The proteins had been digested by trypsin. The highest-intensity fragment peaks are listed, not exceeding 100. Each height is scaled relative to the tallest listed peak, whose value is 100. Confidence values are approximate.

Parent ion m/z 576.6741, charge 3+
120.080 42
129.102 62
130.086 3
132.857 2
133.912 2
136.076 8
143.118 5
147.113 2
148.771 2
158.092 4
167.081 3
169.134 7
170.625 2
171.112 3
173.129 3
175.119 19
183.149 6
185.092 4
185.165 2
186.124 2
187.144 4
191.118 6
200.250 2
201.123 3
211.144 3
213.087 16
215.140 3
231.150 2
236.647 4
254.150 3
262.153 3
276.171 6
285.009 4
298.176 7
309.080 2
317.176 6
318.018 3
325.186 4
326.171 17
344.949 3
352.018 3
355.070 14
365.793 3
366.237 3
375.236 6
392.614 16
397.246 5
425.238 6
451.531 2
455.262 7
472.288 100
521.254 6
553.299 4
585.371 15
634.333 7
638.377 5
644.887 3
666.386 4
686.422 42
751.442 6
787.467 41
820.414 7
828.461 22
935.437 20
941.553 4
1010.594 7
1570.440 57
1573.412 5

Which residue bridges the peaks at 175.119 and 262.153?
The difference is 87.034, which corresponds to serine (S), residue mass 87.032.

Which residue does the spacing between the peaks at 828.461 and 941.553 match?
Delta = 113.092; match: leucine or isoleucine (L/I) (residue mass 113.084).

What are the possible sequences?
{"FKPDIVAGLTTLPLSR": "high"}

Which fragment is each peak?
120.080 imm. F | 143.118 int VA-CO | 158.092 y1-NH3 | 171.112 int VA | 173.129 int LS-CO | 175.119 y1 | 183.149 int LP-CO | 185.092 int PD-CO | 187.144 int LT-CO | 201.123 int LS | 211.144 int LP | 213.087 int PD | 215.140 int LT | 236.647 y4 2+ | 262.153 y2 | 276.171 b2 | 298.176 int PLS | 326.171 int PDI | 375.236 y3 | 425.238 int PDIV | 455.262 y4-NH3 | 472.288 y4 | 553.299 int PDIVAG | 585.371 y5 | 686.422 y6 | 787.467 y7 | 828.461 b8 | 941.553 b9 | 1010.594 y10-H2O
Apparently also in the isolation window: AFDWLSQMR, charge 2, m/z 577.28; its peaks: 521.254 y4 | 634.333 y5 | 820.414 y6 | 935.437 y7